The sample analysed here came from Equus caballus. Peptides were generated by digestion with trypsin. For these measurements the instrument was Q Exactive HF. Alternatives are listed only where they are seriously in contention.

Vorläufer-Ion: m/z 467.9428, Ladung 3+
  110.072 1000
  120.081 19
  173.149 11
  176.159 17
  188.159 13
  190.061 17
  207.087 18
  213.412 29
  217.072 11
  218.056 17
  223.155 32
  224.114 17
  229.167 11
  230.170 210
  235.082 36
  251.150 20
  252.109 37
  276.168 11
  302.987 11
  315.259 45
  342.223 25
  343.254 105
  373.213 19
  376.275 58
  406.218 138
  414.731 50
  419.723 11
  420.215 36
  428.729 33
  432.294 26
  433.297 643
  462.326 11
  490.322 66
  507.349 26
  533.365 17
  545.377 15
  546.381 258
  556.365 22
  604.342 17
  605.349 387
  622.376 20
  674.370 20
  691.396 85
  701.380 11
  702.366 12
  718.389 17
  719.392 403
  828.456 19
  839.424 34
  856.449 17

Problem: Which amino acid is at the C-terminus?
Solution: K = lysine.

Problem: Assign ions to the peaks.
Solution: immonium H 110.07; immonium F 120.08; int HL-CO 223.16; int NH-CO 224.11; tag ion 230.17; int HL 251.15; int NH 252.11; a1 315.26; y4++ 342.22; b1 343.25; y1 376.28; b5-H2O++ 419.72; b5-NH3++ 420.22; b5++ 428.73; y2 433.30; a2 462.33; b2 490.32; y3 546.38; b3 605.35; a4 691.40; b4-H2O 701.38; b4-NH3 702.37; b4 719.39; a5 828.46; b5-NH3 839.42; b5 856.45

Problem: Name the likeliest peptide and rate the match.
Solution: (tmt)-LFDNHLGK(tmt) - confident, 99%

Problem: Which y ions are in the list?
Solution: y1, y2, y3 and y4.

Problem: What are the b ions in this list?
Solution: b1, b2, b3, b4 and b5.

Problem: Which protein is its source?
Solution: Myosin-7 (MYH7, Q8MJU9), residues 552 to 559.

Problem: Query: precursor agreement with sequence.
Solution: Against the calculated m/z of 467.9467, the error is -8.3 ppm.